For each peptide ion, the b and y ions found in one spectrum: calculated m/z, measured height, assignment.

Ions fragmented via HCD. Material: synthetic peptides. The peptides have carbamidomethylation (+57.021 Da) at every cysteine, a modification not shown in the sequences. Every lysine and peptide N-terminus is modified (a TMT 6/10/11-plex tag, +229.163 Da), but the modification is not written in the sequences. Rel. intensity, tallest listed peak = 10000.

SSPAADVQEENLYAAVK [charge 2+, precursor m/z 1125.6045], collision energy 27
317.2022,1801 (b1)
376.2757,8398 (y1)
404.2343,5098 (b2)
475.3441,3799 (y2)
546.3813,4299 (y3)
572.3242,1400 (b4)
617.4184,3999 (y4)
643.3613,2500 (b5)
758.3882,10000 (b6)
780.4817,2900 (y5)
857.4566,3101 (b7)
893.5658,1100 (y6)
923.9910,1600 (y15++)
967.5071,800 (y16++)
985.5152,2100 (b8)
1007.6087,2100 (y7)
1114.5577,1400 (b9)
1136.6512,1400 (y8)
1243.6003,1200 (b10)
1265.6938,1000 (y9)
1357.6433,800 (b11)
1393.7524,1700 (y10)
1470.7274,1100 (b12)
1492.8209,3101 (y11)
1607.8478,900 (y12)
1633.7906,500 (b13)
1704.8278,800 (b14)
1874.9333,800 (b16)

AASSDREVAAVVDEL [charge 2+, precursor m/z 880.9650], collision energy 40
132.1019,900 (y1)
261.1445,200 (y2)
301.2073,4199 (b1)
372.2444,2400 (b2)
376.1714,300 (y3)
459.2765,1600 (b3)
473.7432,2100 (b7++)
523.2774,1801 (b8++)
546.3085,1200 (b4)
558.7960,5400 (b9++)
594.3145,10000 (b10++)
643.8488,4299 (b11++)
661.3354,4299 (b5)
693.3829,1500 (b12++)
750.8964,5898 (b13++)
815.4177,500 (b14++)
817.4365,300 (b6)
946.4791,300 (b7)
1045.5476,300 (b8)
1100.5946,1899 (y10)
1116.5847,500 (b9)
1187.6218,1600 (b10)
1286.6902,600 (b11)
1389.6857,200 (y13)
1460.7228,300 (y14)
1500.7855,300 (b13)

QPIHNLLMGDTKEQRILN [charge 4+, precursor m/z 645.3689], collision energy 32
133.0608,200 (y1)
353.2159,4500 (b4++)
358.2288,1600 (b1)
359.2289,200 (y3)
410.2374,10000 (b5++)
455.2816,300 (b2)
466.7794,5698 (b6++)
523.3214,1700 (b7++)
565.3481,100 (y7++)
568.3656,3101 (b3)
588.8417,300 (b8++)
615.8720,1300 (y8++)
617.3524,200 (b9++)
643.3886,300 (y5)
671.0367,400 (y15+++)
673.3855,200 (y9++)
674.8658,200 (b10++)
701.8962,1700 (y10++)
705.4245,400 (b4)
767.4164,2700 (y11++)
823.9585,2100 (y12++)
880.5005,800 (y13++)
937.5220,900 (y14++)
1006.0515,100 (y15++)